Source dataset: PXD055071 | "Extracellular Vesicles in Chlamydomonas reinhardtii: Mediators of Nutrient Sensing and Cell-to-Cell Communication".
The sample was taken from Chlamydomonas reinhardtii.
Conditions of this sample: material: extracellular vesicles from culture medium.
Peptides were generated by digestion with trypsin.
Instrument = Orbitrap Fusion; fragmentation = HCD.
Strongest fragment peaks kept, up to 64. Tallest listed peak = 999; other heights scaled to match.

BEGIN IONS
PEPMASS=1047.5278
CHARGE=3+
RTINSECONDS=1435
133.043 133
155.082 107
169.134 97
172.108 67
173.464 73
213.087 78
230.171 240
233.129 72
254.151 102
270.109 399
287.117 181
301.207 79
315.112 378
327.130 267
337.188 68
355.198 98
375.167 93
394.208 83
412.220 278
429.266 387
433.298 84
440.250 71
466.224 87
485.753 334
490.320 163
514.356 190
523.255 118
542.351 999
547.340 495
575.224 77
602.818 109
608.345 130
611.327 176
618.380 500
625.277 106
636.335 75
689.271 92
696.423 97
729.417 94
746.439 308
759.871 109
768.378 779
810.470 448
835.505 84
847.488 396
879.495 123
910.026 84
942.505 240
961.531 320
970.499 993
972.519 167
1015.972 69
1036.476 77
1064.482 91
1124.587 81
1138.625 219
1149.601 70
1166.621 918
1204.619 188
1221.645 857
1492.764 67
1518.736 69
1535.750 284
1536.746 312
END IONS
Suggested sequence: not identified